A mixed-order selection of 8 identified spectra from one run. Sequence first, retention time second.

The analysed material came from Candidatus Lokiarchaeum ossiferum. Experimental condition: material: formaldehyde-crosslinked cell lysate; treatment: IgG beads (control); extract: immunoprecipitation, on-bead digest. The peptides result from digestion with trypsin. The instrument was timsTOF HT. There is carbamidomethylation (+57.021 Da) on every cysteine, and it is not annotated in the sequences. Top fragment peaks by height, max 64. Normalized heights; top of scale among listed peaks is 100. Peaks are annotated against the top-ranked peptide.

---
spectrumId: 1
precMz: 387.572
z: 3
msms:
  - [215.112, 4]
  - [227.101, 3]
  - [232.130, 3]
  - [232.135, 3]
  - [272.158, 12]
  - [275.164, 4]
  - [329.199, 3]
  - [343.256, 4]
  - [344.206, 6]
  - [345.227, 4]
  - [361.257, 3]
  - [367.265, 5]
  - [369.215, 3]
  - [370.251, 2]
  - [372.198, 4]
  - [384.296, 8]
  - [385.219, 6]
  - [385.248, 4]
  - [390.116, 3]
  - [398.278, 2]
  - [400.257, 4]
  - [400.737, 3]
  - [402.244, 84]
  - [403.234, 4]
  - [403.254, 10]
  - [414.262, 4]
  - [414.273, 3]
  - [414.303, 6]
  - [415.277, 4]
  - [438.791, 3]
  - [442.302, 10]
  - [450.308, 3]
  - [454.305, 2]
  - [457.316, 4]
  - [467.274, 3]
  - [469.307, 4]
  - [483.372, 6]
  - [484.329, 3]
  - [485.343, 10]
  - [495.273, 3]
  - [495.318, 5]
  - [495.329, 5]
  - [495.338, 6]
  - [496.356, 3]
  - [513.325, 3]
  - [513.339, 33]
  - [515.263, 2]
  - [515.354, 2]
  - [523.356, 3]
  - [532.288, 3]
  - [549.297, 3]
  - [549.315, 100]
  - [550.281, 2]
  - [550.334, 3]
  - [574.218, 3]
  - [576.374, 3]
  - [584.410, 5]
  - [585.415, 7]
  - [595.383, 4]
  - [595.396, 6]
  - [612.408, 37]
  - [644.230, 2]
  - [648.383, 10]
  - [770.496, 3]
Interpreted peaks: 345.227 y3 | 402.244 y4 | 549.315 y5 | 275.164 y5++ | 648.383 y6 | 442.302 b4 | 513.339 b5 | 612.408 b6 | 215.112 y2-NH3 | 385.219 y4-NH3 | 532.288 y5-NH3 | 495.329 b5-H2O | 595.383 b6-NH3 | 485.343 a5 | 584.410 a6 | 272.158 int(TVA)
Ranked matches:
1. KLTVAVFGLGR, 0.99
Recorded at 45.6 min

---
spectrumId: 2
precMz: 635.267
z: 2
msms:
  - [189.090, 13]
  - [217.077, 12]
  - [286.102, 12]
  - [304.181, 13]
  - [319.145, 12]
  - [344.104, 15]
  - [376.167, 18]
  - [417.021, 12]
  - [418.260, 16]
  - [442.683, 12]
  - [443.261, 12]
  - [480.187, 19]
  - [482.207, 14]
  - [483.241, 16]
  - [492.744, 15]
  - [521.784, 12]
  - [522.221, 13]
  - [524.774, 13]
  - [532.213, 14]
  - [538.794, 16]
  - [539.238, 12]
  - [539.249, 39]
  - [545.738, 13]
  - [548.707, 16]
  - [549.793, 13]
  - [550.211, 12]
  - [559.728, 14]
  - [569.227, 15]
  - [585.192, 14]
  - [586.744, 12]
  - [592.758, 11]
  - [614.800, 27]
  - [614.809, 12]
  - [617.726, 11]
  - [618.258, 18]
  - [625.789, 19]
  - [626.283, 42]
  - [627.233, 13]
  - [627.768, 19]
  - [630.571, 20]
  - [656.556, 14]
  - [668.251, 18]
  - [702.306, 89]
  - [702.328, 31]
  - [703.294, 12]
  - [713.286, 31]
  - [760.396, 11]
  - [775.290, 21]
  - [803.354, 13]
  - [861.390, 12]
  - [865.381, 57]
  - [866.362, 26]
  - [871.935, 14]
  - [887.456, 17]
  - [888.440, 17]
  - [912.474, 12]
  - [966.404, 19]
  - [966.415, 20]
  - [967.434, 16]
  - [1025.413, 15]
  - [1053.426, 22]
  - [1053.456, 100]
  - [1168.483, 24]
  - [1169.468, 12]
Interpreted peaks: 539.249 y4 | 702.306 y5 | 865.381 y6 | 966.415 y7 | 1053.456 y8 | 1168.483 y9 | 522.221 y4-NH3 | 286.102 b3-H2O | 550.211 b5-H2O | 713.286 b6-H2O | 189.090 a2
Ranked matches:
1. TDSTYYYDNK, 0.99
Recorded at 22.5 min

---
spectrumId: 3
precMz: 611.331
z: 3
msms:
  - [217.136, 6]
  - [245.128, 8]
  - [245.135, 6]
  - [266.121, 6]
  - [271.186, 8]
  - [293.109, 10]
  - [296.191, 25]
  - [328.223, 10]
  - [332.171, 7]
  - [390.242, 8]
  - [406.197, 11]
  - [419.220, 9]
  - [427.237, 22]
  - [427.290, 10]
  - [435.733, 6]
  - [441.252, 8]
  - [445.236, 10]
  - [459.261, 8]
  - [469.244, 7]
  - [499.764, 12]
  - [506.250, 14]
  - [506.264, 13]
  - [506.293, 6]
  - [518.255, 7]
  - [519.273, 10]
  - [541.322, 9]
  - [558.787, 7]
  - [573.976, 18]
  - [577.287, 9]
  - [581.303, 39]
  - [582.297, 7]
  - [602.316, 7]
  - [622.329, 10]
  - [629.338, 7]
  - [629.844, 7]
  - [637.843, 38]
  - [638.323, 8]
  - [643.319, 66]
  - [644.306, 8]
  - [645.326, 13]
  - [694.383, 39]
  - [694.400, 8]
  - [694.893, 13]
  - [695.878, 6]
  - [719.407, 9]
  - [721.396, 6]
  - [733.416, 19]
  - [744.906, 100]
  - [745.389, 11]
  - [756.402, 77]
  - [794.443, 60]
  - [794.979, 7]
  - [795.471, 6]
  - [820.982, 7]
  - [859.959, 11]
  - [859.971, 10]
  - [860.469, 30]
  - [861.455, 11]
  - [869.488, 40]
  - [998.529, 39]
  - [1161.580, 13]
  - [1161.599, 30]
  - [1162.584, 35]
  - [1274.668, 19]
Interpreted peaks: 419.220 y4 | 506.250 y5 | 643.319 y6 | 756.402 y7 | 869.488 y8 | 998.529 y9 | 499.764 y9++ | 1161.599 y10 | 581.303 y10++ | 1274.668 y11 | 637.843 y11++ | 694.383 y12++ | 744.906 y13++ | 794.443 y14++ | 859.959 y15++ | 245.135 b2 | 629.338 y11-NH3++ | 427.237 b4-H2O | 217.136 a2 | 328.223 int(TLL) | 390.242 int(LLY) | 406.197 int(LYE) | 427.290 int(VTLL) | 629.844 y11-NH3++ M+1
Ranked matches:
1. IMVTLLYELIHSGNTK, 0.99
Recorded at 64.8 min

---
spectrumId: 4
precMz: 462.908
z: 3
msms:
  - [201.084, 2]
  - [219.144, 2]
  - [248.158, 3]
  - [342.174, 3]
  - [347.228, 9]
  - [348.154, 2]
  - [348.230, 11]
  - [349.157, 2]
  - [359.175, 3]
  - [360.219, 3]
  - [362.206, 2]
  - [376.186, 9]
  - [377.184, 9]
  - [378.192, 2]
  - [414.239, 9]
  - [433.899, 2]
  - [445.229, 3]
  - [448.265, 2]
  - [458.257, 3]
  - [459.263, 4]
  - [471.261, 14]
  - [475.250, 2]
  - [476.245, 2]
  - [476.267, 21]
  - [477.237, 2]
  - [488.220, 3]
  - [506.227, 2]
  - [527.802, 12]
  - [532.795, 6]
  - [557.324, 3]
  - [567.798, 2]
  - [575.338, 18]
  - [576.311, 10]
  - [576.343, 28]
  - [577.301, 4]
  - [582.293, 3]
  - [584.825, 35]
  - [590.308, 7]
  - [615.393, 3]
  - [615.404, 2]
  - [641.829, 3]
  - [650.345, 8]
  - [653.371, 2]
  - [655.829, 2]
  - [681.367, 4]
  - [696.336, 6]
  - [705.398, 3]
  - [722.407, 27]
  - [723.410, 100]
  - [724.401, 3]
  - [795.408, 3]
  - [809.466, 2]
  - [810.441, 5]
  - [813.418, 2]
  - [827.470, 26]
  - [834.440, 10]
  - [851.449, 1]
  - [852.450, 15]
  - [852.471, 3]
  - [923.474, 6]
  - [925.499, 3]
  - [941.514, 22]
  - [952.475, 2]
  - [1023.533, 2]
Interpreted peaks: 360.219 y3 | 615.393 y5 | 827.470 y7 | 414.239 y7++ | 941.514 y8 | 471.261 y8++ | 527.802 y9++ | 584.825 y10++ | 650.345 y11++ | 433.899 y11+++ | 809.466 y7-H2O | 810.441 y7-NH3 | 576.311 y10-NH3++ | 641.829 y11-NH3++ | 342.174 int(NIN) | 359.175 int(MNI) | 681.367 int(PDRVNV)
Ranked matches:
1. SMNINPDRVNVK, 0.99
Recorded at 28.7 min

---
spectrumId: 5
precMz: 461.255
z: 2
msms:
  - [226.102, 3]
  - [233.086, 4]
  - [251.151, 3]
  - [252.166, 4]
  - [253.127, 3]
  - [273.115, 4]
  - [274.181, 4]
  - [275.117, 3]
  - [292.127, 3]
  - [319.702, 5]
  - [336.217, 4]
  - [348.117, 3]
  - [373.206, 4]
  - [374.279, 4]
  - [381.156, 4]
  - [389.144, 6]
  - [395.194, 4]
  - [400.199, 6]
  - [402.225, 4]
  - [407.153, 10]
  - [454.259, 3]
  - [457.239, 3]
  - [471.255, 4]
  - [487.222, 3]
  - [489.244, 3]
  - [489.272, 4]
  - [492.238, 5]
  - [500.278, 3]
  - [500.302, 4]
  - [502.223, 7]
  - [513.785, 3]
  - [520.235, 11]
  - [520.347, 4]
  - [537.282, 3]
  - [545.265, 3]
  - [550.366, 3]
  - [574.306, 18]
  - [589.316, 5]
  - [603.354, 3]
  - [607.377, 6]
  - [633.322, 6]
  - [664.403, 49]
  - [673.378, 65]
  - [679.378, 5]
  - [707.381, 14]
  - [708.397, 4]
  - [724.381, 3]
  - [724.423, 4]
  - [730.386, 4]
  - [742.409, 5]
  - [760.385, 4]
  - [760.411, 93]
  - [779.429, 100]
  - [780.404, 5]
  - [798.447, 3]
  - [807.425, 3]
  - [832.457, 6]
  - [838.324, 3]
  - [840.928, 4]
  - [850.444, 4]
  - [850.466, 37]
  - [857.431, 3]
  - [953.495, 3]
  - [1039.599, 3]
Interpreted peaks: 520.347 y4 | 607.377 y5 | 664.403 y6 | 779.429 y7 | 850.466 y8 | 252.166 y4-NH3++ | 832.457 y8-H2O | 292.127 int(GSF) | 407.153 int(DGSF)
Ranked matches:
1. AADGSFILK, 0.99
Recorded at 35.2 min

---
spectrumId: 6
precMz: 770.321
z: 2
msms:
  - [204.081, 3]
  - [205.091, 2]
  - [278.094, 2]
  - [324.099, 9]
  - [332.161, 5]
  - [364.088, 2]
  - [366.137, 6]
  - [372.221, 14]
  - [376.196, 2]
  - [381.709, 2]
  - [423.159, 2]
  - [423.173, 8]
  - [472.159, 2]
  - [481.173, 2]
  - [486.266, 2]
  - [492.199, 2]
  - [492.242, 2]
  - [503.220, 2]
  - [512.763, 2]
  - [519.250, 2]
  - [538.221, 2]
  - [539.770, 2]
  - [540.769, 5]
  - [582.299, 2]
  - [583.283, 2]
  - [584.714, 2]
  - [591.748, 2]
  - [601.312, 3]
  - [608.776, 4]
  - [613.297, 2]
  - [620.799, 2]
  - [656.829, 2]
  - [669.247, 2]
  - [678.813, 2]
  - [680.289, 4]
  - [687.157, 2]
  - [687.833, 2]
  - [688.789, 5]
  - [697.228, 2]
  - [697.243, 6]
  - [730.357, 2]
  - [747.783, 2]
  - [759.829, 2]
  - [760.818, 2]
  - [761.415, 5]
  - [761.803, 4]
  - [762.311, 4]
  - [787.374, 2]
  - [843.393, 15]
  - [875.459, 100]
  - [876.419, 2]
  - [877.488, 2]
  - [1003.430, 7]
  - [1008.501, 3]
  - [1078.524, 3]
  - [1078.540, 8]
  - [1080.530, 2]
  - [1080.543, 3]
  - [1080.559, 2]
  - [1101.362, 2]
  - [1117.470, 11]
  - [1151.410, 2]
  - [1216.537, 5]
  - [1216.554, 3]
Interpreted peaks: 372.221 y4 | 486.266 y5 | 843.393 y9 | 1003.430 y10 | 1117.470 y11 | 1216.537 y12 | 608.776 y12++ | 688.789 y13++ | 324.099 b2 | 423.173 b3 | 697.243 b5 | 583.283 y6-NH3 | 669.247 a5 | 761.803 precursor-NH3++ | 762.311 precursor-NH3++ M+1
Ranked matches:
1. YCVNCGGENNPGAK, 0.99
Recorded at 19.7 min

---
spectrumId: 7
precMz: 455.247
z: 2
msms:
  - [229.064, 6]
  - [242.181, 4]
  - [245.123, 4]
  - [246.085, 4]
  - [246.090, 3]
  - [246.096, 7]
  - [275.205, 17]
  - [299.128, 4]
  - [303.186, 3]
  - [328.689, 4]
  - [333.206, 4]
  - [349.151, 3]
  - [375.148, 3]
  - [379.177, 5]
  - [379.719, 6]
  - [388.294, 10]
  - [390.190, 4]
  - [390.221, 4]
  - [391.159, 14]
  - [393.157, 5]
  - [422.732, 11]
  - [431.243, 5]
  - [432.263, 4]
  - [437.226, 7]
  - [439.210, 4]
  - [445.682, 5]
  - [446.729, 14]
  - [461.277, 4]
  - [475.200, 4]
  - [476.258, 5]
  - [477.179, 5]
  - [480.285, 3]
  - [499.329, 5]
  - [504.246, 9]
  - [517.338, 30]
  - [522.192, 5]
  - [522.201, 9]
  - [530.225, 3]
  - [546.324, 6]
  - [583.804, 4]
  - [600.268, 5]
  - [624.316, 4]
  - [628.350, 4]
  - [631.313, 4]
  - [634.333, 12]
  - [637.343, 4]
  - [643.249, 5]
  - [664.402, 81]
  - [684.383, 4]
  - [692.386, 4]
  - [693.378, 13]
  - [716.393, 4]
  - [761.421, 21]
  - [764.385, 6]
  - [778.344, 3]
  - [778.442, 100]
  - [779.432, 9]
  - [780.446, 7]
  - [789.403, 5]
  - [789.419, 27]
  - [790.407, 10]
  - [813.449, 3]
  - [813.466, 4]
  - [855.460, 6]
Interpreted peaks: 275.205 y2 | 388.294 y3 | 517.338 y4 | 664.402 y5 | 778.442 y6 | 246.090 b2 | 393.157 b3 | 522.201 b4 | 499.329 y4-H2O | 761.421 y6-NH3 | 229.064 b2-NH3 | 375.148 b3-H2O | 446.729 precursor-NH3++ | 391.159 int(NFE) | 504.246 int(NFEI)
Ranked matches:
1. MNFEIKK, 0.98
Recorded at 27.3 min

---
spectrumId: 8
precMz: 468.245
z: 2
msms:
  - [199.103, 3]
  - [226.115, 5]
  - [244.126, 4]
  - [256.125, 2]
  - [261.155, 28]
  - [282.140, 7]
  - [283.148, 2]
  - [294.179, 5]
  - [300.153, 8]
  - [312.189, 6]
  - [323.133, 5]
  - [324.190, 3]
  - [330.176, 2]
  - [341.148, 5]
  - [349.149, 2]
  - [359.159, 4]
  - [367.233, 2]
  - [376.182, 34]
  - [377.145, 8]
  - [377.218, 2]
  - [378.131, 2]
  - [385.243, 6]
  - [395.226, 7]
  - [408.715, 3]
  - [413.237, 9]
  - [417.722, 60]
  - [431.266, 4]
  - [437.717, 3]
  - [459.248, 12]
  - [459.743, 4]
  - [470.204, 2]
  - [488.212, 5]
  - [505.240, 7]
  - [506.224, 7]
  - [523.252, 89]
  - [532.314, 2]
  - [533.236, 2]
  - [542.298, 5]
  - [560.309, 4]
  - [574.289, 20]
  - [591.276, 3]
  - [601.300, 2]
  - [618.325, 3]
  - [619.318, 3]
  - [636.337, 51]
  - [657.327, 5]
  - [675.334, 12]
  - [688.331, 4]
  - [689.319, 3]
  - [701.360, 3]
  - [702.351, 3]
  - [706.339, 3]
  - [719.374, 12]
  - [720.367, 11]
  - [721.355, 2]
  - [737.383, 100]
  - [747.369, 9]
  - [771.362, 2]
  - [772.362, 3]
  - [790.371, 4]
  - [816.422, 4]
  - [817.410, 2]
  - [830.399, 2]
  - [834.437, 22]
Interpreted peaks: 721.355 y6 | 834.437 y7 | 417.722 y7++ | 574.289 b5 | 816.422 y7-H2O | 817.410 y7-NH3 | 408.715 y7-H2O++ | 771.362 b7-H2O
Ranked matches:
1. TIFDPSQK, 0.95
Recorded at 30.4 min